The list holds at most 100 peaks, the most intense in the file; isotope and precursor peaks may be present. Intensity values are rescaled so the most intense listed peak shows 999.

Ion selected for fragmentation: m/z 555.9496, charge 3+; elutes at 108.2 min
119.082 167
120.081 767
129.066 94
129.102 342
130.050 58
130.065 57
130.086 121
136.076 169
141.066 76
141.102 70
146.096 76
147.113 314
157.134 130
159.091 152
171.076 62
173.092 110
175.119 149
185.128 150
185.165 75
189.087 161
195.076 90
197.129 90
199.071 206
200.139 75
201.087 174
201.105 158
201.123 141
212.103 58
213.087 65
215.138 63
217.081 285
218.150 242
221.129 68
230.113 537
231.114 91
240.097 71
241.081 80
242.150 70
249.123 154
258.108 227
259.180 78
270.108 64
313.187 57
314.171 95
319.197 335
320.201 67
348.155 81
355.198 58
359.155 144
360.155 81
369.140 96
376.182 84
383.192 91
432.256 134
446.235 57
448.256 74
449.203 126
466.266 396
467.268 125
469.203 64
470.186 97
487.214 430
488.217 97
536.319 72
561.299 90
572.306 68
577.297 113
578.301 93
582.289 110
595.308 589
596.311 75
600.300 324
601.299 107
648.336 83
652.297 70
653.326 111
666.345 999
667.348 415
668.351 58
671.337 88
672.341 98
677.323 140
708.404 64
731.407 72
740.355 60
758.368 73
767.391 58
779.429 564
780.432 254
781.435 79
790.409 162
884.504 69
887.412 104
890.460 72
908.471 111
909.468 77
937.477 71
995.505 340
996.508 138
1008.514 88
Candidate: TQEQLASELAEFTAK, 99%
Modifications: none; Formula: C72H116N18O27; Error: +0.7 ppm; Matched intensity: 77%; Protein match: FERM domain-containing protein (LOC127378892, A0A8C4ILA5); Position in protein: 419-433; Neutral mass: 1664.827 Da; Residues whose order the peaks leave open: T1-Q2
Ion assignments: y6 at 666.35, imm F at 120.08, y5 at 595.31, y7 at 779.43, b2 at 230.11, b4 at 487.21, y6 iso1 at 667.35, y4 at 466.27, y1-H2O at 129.10, y9 at 995.51, y3 at 319.20, b5 at 600.30, y1 at 147.11, int SE at 217.08, y7 iso1 at 780.43, y2 at 218.15, int QE at 258.11, int SE-H2O at 199.07, int AE at 201.09, int SE-CO at 189.09, int FT at 249.12, int LA at 185.13, b3 at 359.16, y2-NH3 at 201.12, y9 iso1 at 996.51, int LA-CO at 157.13, int AEFT at 449.20, y4 iso1 at 467.27, y1-NH3 at 130.09, y5-H2O at 577.30, y8 at 908.47, b6-H2O at 653.33, b5-H2O at 582.29, int TA at 173.09, b5 iso1 at 601.30, b8 at 887.41, b4-NH3 at 470.19, b4 iso1 at 488.22, int ELA at 314.17, int FT-H2O at 231.11, b6 at 671.34, y6-H2O at 648.34, int AEF at 348.16, y7 iso2 at 781.44, y8 iso1 at 909.47, y2-H2O at 200.14, y5 iso1 at 596.31, y4-H2O at 448.26, b7 at 758.37, y8-H2O at 890.46, int QE-H2O at 240.10, int QL at 242.15, a5 at 572.31, int FT-CO at 221.13, y3 iso1 at 320.20, b2-NH3 at 213.09, b4-H2O at 469.20, b7-H2O at 740.36, b2-H2O at 212.10, y6 iso2 at 668.35, int QLA at 313.19

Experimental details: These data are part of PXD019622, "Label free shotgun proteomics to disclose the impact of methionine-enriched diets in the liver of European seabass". This sample is of Dicentrarchus labrax origin. Conditions of this sample: material: liver; time: 85 days of feeding. The peptides come from proteins digested with trypsin. Instrument for these spectra: Q Exactive.